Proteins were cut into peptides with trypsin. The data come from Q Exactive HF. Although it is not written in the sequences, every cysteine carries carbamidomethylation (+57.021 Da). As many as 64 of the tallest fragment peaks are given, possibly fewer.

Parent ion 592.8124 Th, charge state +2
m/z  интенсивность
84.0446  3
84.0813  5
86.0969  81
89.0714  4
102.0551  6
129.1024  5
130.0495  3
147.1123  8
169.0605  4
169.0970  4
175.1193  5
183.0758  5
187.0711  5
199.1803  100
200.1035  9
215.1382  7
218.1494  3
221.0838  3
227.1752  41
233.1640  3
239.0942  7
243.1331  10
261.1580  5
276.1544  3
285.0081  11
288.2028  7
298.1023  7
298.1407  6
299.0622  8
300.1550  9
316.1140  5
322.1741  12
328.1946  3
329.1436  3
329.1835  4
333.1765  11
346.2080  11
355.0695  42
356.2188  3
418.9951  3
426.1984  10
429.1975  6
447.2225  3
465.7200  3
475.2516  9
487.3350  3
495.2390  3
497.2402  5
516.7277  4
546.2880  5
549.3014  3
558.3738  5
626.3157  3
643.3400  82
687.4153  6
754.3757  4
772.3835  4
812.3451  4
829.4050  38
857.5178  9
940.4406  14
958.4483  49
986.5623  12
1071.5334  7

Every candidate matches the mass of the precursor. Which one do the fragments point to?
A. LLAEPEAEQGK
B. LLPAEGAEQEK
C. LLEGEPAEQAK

Choice C (LLEGEPAEQAK). b and y ion matches: 4 for A, 5 for B and 13 for C.

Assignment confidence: high
Peak assignments: a2 (199.1803); y6 (643.3400); imm(L/I) (86.0969); y9 (958.4483); b2 (227.1752); y8 (829.4050); y9-18 (940.4406); y6^2+ (322.1741); y3 (346.2080); int(LE) (243.1331); int(PAEQ) (426.1984); y4 (475.2516); int(LEG) (300.1550); y1 (147.1123); int(LE-28) (215.1382); int(EGE-18) (298.1023); y10 (1071.5334); int(EPA) (298.1407); imm(E) (102.0551); int(LEGE) (429.1975); y5 (546.2880); y1-18 (129.1024); int(EGE) (316.1140); imm(K-17) (84.0813); int(EG) (187.0711); y7-18 (754.3757); y3-17 (329.1835); y7 (772.3835); int(EG-18) (169.0605); int(PA) (169.0970); b3 (356.2188); y2 (218.1494); imm(E-18) (84.0446); y6-17 (626.3157)
Apparently also in the isolation window: AQEGLEAAIKR (2+), giving y1 (175.1193); b2 (200.1035); b3 (329.1436); y4 (487.3350); y5 (558.3738); y6 (687.4153); y8 (857.5178); y9 (986.5623)